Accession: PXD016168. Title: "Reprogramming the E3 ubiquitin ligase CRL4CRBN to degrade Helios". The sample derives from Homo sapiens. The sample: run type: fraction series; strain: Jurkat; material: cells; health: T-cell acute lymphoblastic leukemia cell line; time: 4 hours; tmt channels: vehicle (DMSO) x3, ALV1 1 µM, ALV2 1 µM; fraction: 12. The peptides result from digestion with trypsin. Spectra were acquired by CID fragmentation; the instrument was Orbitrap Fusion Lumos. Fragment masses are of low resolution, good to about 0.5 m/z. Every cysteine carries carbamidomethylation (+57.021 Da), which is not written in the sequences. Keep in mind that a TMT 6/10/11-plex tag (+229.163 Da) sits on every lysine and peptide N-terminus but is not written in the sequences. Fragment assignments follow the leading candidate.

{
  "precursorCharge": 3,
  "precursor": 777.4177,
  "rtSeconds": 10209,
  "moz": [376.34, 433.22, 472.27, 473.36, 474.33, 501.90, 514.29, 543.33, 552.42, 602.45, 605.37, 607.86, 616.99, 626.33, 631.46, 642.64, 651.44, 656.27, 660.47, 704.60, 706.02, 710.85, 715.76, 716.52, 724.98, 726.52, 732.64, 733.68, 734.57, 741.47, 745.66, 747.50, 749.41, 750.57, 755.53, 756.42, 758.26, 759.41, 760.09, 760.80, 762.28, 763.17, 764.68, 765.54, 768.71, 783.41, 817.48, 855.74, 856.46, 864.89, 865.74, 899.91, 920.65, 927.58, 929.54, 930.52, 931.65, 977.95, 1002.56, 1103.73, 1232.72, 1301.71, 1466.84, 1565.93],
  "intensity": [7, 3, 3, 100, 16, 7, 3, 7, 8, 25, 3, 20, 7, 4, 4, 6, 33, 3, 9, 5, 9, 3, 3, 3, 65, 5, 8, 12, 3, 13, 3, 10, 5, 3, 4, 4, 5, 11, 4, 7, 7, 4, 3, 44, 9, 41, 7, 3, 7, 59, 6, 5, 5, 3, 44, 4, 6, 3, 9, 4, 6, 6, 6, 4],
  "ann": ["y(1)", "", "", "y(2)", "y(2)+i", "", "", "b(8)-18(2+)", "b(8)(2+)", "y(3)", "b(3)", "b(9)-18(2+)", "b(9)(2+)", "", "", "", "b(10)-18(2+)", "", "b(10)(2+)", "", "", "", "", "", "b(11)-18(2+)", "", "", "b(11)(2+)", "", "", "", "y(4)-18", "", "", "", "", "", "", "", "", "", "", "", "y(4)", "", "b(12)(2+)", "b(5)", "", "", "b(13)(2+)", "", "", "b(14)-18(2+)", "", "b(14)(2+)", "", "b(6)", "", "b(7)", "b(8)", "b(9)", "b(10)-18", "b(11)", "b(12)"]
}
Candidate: EVM[Oxidation]VLNATESFVYEPK
P(correct): 99%
PTMs: oxidation on M3
Elemental formula: C100[13C]8H170N20[15N]2O32S
Theoretical neutral mass: 2329.2281 Da
Precursor mass error: +1.3 ppm
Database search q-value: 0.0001
Protein match: Gamma-interferon-inducible protein 16 (IFI16, Q16666)
Measured neutral mass: 2329.231 Da